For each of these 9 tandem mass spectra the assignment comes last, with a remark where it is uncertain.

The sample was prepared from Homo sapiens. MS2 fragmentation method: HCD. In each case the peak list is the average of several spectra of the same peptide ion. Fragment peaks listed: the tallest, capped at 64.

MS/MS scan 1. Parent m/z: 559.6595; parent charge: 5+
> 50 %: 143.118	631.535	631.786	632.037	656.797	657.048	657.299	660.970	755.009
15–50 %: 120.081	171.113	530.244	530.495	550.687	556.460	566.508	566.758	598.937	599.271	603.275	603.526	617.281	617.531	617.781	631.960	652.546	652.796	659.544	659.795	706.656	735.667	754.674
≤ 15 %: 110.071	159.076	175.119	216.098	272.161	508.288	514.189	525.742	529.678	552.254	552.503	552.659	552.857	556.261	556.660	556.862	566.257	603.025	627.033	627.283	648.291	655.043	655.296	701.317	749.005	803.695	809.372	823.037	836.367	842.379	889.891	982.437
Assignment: GLTGGFGSHSVC[+57.0215]GGFRAGSC[+57.0215]GRSFGYR
Reliability: probable
What each peak is:
| m/z | ion |
|---|---|
| 175.12 | y1 +R |
| 598.94 | y16(3+) |
| 631.96 | y17(3+) +V |
| 660.97 | y18(3+) +S |
| 706.66 | y19(3+) +H |
| 735.67 | y20(3+) +S |
| 754.67 | y21(3+) +G |
| 803.70 | y22(3+) +F |
| 171.11 | b2 +GL |
| 272.16 | b3 +T |
| 809.37 | y15-17(2+) |
| 143.12 | a2 |
| 556.26 | prec-17(5+) |
| 216.10 | internal TGG |
| 110.07 | immonium H |
| 120.08 | immonium F |
| 556.46 | prec-17(5+)+i |
| 556.66 | prec-17(5+)+2i |
| 556.86 | prec-17(5+)+3i |
| 599.27 | y16(3+)+i |
| 755.01 | y21(3+)+i |

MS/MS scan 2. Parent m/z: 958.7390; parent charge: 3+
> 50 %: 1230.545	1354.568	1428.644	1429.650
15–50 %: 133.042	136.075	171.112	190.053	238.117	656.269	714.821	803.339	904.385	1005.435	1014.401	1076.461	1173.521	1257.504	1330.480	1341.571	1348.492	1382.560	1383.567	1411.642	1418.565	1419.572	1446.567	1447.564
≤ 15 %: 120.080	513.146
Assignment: [+42.0106]-M[+15.9949]YC[+57.0215]C[+57.0215]ALRSC[+57.0215]SVPTGPATTFC[+57.0215]SFDK
Reliability: probable
What each peak is:
| m/z | ion |
|---|---|
| 656.27 | y5 |
| 803.34 | y6 +F |
| 904.39 | y7 +T |
| 1005.44 | y8 +T |
| 1076.46 | y9 +A |
| 1173.52 | y10 +P |
| 1230.55 | y11 +G |
| 1428.64 | y13 +PT |
| 714.82 | y13(2+) |
| 190.05 | b1 +[+42.0106]-M[+15.9949] |
| 513.15 | b3 +YC[+57.0215] |
| 1446.57 | b11 |
| 1382.56 | b11-64 |
| 1418.57 | a11 |
| 120.08 | immonium F |
| 133.04 | immonium C(cam) |
| 136.08 | immonium Y |
| 1383.57 | b11-64+i |
| 1419.57 | a11+i |
| 1429.65 | y13+i |
| 1447.56 | b11+i |

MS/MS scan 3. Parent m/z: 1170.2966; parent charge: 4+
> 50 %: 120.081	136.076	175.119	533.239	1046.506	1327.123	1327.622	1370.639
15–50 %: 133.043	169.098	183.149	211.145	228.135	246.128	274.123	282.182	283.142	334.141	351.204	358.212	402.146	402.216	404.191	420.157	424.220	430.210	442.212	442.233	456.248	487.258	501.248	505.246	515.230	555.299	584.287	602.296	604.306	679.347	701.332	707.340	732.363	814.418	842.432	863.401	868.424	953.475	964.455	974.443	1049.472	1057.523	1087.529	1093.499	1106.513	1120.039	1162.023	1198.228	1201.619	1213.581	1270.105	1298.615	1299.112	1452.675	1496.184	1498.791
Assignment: ATSC[+57.0215]LPALC[+57.0215]LPAGGFATSYSGGGGWFGEGILTGNEKETMQSLNDR
Reliability: probable
What each peak is:
| m/z | ion |
|---|---|
| 175.12 | y1 +R |
| 404.19 | y3 +ND |
| 604.31 | y5 +SL |
| 732.36 | y6 +Q |
| 863.40 | y7 +M |
| 964.46 | y8 +T |
| 1093.50 | y9 +E |
| 868.42 | y15(2+) |
| 953.48 | y17(2+) +GI |
| 1046.51 | y19(2+) +GE |
| 1120.04 | y20(2+) +F |
| 1270.11 | y23(2+) +GGW |
| 1298.62 | y24(2+) +G |
| 1327.12 | y25(2+) +G |
| 1370.64 | y26(2+) +S |
| 420.16 | b4 |
| 533.24 | b5 +L |
| 701.33 | b7 +PA |
| 814.42 | b8 +L |
| 974.44 | b9 +C[+57.0215] |
| 1087.53 | b10 +L |
| 602.30 | y10-18(2+) |
| 402.15 | b4-18 |
| 515.23 | b5-18 |
| 505.25 | a5 |
| 169.10 | internal PA |
| 183.15 | internal LP-28 |
| 211.15 | internal LP |
| 228.14 | internal LN |
| 246.13 | internal C[+57.0215]L-28 |
| 274.12 | internal C[+57.0215]L |
| 282.18 | internal LPA |
| 283.14 | internal PAGG |
| 334.14 | internal FGE |
| 430.21 | internal PAGGF |
| 442.21 | internal C[+57.0215]LPA |
| 501.25 | internal PAGGFA |
| 555.30 | internal PALC[+57.0215]L |
| 120.08 | immonium F |
| 133.04 | immonium C(cam) |
| 136.08 | immonium Y |
| 1299.11 | y24(2+)+i |
| 1327.62 | y25(2+)+i |

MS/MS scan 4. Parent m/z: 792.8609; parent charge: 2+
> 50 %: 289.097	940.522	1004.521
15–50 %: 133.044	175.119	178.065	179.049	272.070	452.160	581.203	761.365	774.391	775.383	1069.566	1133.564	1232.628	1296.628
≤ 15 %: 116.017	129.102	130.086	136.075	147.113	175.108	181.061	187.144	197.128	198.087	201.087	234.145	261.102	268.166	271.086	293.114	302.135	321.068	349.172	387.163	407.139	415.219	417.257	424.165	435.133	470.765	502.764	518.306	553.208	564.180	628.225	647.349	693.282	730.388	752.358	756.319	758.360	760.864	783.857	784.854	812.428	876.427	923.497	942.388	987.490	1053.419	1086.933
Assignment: C[+57.0215]QYEPIM[+15.9949]ETNRK
Reliability: confident
What each peak is:
| m/z | ion |
|---|---|
| 147.11 | y1 +K |
| 417.26 | y3 +NR |
| 518.31 | y4 +T |
| 647.35 | y5 +E |
| 1004.52 | y8 +PIM[+15.9949] |
| 502.76 | y8(2+) |
| 1133.56 | y9 +E |
| 1296.63 | y10 +Y |
| 289.10 | b2 +C[+57.0215]Q |
| 452.16 | b3 +Y |
| 581.20 | b4 +E |
| 129.10 | y1-18 |
| 130.09 | y1-17 |
| 730.39 | y6-64 |
| 940.52 | y8-64 |
| 987.49 | y8-17 |
| 470.77 | y8-64(2+) |
| 1069.57 | y9-64 |
| 1232.63 | y10-64 |
| 271.09 | b2-18 |
| 272.07 | b2-17 |
| 435.13 | b3-17 |
| 564.18 | b4-17 |
| 133.04 | a1 |
| 261.10 | a2 |
| 424.17 | a3 |
| 553.21 | a4 |
| 760.86 | prec-64(2+) |
| 783.86 | prec-18(2+) |
| 293.11 | internal YE |
| 136.08 | immonium Y |
| 761.37 | prec-64(2+)+i |

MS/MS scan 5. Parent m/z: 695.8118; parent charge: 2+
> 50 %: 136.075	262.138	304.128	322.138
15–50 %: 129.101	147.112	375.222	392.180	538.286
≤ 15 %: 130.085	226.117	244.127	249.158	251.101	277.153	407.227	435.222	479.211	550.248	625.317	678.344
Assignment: M[+15.9949]RMMEASLYDK
Reliability: possible
Other possibilities: MRM[+15.9949]MEASLYDK, unlikely; MRMM[+15.9949]EASLYDK, unlikely
Localization is not certain.
What each peak is for the leading candidate:
| m/z | ion |
|---|---|
| 147.11 | y1 +K |
| 262.14 | y2 +D |
| 538.29 | y4 +LY |
| 625.32 | y5 +S |
| 129.10 | y1-18 |
| 130.09 | y1-17 |
| 244.13 | y2-18 |
| 678.34 | y6-18 |
| 249.16 | internal LY-28 |
| 277.15 | internal LY |
| 392.18 | internal LYD |
| 435.22 | internal ASLY |
| 479.21 | internal SLYD |
| 136.08 | immonium Y |

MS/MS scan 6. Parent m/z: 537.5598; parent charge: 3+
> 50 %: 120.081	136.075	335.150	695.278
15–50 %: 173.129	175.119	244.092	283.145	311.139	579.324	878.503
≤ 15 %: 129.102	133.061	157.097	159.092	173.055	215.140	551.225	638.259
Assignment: YFLTMEMGSTDC[+57.0215]R
Reliability: confident
What each peak is:
| m/z | ion |
|---|---|
| 175.12 | y1 +R |
| 335.15 | y2 +C[+57.0215] |
| 551.23 | y4 +TD |
| 638.26 | y5 +S |
| 695.28 | y6 +G |
| 311.14 | b2 +YF |
| 283.15 | a2 |
| 215.14 | internal LT |
| 120.08 | immonium F |
| 136.08 | immonium Y |

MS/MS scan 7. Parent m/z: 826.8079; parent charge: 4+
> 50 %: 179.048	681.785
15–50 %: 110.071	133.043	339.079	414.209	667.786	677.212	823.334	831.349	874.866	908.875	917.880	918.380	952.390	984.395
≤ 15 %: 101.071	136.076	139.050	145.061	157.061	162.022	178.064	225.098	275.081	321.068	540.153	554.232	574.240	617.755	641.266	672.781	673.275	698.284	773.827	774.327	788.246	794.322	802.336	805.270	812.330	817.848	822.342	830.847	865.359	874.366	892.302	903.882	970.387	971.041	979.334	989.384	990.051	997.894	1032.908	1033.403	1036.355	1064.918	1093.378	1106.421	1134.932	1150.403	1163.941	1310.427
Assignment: RRPQSSDC[+57.0215]C[+57.0215]SQPSGGSSC[+57.0215]C[+57.0215]GGGSSQHSGGC[+57.0215]C[+57.0215]
Reliability: confident
What each peak is:
| m/z | ion |
|---|---|
| 179.05 | y1 +C[+57.0215] |
| 339.08 | y2 +C[+57.0215] |
| 540.15 | y5 +SGG |
| 677.21 | y6 +H |
| 805.27 | y7 +Q |
| 892.30 | y8 +S |
| 979.33 | y9 +S |
| 1036.36 | y10 +G |
| 1093.38 | y11 +G |
| 1150.40 | y12 +G |
| 1310.43 | y13 +C[+57.0215] |
| 414.21 | b7(2+) |
| 574.24 | b9(2+) +C[+57.0215]C[+57.0215] |
| 617.76 | b10(2+) +S |
| 681.79 | b11(2+) +Q |
| 773.83 | b13(2+) +PS |
| 802.34 | b14(2+) +G |
| 830.85 | b15(2+) +G |
| 554.23 | b15(3+) |
| 874.37 | b16(2+) +S |
| 917.88 | b17(2+) +S |
| 997.89 | b18(2+) +C[+57.0215] |
| 1106.42 | b20(2+) +C[+57.0215]G |
| 1134.93 | b21(2+) +G |
| 989.38 | b29(3+) |
| 321.07 | y2-18 |
| 788.25 | y7-17 |
| 672.78 | b11-18(2+) |
| 673.28 | b11-17(2+) |
| 822.34 | b15-17(2+) |
| 865.36 | b16-18(2+) |
| 908.88 | b17-18(2+) |
| 145.06 | internal SG |
| 225.10 | internal HS |
| 275.08 | internal C[+57.0215]GG |
| 101.07 | immonium Q |
| 110.07 | immonium H |
| 133.04 | immonium C(cam) |
| 774.33 | b13(2+)+i |
| 831.35 | b15(2+)+i |
| 874.87 | b16(2+)+i |
| 918.38 | b17(2+)+i |

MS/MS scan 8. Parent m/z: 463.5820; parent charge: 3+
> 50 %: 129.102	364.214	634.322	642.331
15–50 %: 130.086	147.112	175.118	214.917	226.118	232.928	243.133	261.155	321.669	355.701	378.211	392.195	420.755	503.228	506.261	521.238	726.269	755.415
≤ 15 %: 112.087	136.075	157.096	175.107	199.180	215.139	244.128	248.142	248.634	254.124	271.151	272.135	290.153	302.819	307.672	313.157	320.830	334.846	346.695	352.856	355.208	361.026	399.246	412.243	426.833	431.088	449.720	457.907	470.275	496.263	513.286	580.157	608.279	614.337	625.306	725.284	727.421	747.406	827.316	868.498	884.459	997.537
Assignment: NRKNEILEMNK
Reliability: confident
What each peak is:
| m/z | ion |
|---|---|
| 147.11 | y1 +K |
| 261.16 | y2 +N |
| 392.20 | y3 +M |
| 521.24 | y4 +E |
| 634.32 | y5 +L |
| 747.41 | y6 +I |
| 271.15 | b2 +NR |
| 399.25 | b3 +K |
| 513.29 | b4 +N |
| 642.33 | b5 +E |
| 321.67 | b5(2+) |
| 755.42 | b6 +I |
| 378.21 | b6(2+) |
| 868.50 | b7 +L |
| 997.54 | b8 +E |
| 129.10 | y1-18 |
| 130.09 | y1-17 |
| 244.13 | y2-17 |
| 503.23 | y4-18 |
| 254.12 | b2-17 |
| 496.26 | b4-17 |
| 248.14 | b4-18(2+) |
| 248.63 | b4-17(2+) |
| 625.31 | b5-17 |
| 313.16 | b5-17(2+) |
| 614.34 | a5 |
| 727.42 | a6 |
| 457.91 | prec-17(3+) |
| 215.14 | internal EI-28 |
| 243.13 | internal EI |
| 112.09 | immonium R-17 |

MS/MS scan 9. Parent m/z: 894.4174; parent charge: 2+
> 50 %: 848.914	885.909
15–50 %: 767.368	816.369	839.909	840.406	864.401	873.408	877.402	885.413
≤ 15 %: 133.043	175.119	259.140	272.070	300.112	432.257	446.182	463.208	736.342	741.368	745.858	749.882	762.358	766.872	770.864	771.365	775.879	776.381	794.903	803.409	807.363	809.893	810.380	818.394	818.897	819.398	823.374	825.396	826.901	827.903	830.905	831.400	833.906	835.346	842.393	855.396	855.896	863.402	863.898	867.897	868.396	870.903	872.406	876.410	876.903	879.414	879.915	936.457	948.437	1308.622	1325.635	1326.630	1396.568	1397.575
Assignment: [+42.0106]-SC[+57.0215]RSYRISSGC[+57.0215]GVTR
Reliability: confident
What each peak is:
| m/z | ion |
|---|---|
| 175.12 | y1 +R |
| 432.26 | y4 +GVT |
| 736.34 | y7 +SGC[+57.0215] |
| 823.37 | y8 +S |
| 936.46 | y9 +I |
| 749.88 | y13(2+) |
| 446.18 | b3 +[+42.0106]-SC[+57.0215]R |
| 807.36 | b14(2+) |
| 259.14 | y2-17 |
| 1325.64 | y12-17 |
| 741.37 | y13-17(2+) |
| 272.07 | b2-18 |
| 835.35 | b6-17 |
| 948.44 | b7-17 |
| 1396.57 | b12-17 |
| 885.41 | prec-18(2+) |
| 885.91 | prec-17(2+) |
| 133.04 | immonium C(cam) |
| 1326.63 | y12-17+i |
| 1397.58 | b12-17+i |